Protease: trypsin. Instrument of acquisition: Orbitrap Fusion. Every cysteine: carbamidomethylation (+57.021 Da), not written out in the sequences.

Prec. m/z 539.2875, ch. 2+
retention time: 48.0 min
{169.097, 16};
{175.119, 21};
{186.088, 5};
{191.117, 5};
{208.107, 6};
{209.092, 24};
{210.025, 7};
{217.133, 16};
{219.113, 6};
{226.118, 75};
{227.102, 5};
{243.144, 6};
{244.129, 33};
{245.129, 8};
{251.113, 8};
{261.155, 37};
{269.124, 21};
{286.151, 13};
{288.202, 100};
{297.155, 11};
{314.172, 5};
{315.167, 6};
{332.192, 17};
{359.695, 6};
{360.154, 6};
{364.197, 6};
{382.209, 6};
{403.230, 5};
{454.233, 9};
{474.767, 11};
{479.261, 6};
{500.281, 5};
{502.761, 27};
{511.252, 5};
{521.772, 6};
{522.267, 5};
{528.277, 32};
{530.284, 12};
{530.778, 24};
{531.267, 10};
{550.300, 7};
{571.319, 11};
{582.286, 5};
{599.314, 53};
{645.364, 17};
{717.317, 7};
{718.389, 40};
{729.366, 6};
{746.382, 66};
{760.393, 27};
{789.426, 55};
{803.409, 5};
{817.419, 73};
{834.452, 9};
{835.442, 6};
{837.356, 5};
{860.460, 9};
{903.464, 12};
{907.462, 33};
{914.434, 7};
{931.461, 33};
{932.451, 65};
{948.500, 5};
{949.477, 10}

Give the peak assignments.
y2 +NK at 261.155; y3 +A at 332.192; y4 +F at 479.261; y5 +A at 550.300; y8^2 +RLE at 474.767; b2 +ER at 286.151; b4 +LE at 528.277; b5 +A at 599.314; b6 +F at 746.382; b7 +A at 817.419; b8 +N at 931.461; y2-18 at 243.144; y2-17 at 244.129; y3-17 at 315.167; b2-17 at 269.124; b3-17 at 382.209; b4-17 at 511.252; b5-17 at 582.286; b8-17 at 914.434; a4 at 500.281; a5 at 571.319; a6 at 718.389; a7 at 789.426; a8 at 903.464; prec-18^2 at 530.284; prec-17^2 at 530.778; int LEA at 314.172

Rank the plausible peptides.
ERLEAFANK (99%)
Probable co-eluting peptide: APFDNKDLR, charge 2, m/z 538.28; its peaks: b2 at 169.097; y1 at 175.119; y2 at 288.202; y3 at 403.230; y5 at 645.364; y6 at 760.393; y7 at 907.462